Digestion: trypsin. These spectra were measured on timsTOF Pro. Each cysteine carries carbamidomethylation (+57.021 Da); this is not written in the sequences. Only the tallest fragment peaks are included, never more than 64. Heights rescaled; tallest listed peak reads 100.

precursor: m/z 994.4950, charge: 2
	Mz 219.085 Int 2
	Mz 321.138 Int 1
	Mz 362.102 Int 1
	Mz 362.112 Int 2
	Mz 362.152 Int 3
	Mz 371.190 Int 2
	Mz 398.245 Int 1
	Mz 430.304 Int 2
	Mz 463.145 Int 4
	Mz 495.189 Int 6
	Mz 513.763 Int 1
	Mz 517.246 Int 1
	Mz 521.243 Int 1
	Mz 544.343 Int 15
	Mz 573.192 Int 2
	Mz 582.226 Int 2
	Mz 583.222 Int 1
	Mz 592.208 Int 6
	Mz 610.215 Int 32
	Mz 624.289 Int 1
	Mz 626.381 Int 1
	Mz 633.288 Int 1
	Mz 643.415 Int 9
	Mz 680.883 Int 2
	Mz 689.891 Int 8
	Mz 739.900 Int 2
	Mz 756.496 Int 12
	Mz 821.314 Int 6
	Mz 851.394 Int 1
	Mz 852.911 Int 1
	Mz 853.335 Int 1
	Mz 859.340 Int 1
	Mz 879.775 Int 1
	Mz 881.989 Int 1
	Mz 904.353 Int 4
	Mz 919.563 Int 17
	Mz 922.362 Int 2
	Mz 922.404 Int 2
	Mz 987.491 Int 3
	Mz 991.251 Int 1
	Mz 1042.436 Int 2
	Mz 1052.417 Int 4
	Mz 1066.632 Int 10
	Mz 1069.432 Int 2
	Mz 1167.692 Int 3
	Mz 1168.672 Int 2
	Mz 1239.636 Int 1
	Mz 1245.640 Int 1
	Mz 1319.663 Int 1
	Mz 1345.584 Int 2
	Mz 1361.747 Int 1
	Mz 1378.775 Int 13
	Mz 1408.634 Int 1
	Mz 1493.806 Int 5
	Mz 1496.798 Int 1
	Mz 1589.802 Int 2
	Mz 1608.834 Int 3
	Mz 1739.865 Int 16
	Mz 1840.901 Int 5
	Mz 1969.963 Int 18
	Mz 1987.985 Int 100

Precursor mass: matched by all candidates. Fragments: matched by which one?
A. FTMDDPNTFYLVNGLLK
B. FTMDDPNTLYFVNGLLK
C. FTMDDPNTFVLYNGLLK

The peptide is FTMDDPNTFYLVNGLLK (A).

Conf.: firm
Fragment assignments: 1987.985 = precursor; 610.215 = b5; 919.563 = y8; 1739.865 = y15; 544.343 = y5; 1378.775 = y12; 756.496 = y7; 1066.632 = y9; 643.415 = y6; 689.891 = y12^2+; 592.208 = b5-18; 495.189 = b4; 821.314 = b7; 1840.901 = y16; 1493.806 = y13; 1052.417 = b9-17; 904.353 = b8-18; 1608.834 = y14; 362.152 = b3-18; 1167.692 = y10; 922.362 = b8; 680.883 = y12-18^2+; 430.304 = y4; 1345.584 = b11; 582.226 = a5; 1069.432 = b9; 626.381 = y6-17; 362.102 = internal MDD; 1361.747 = y12-17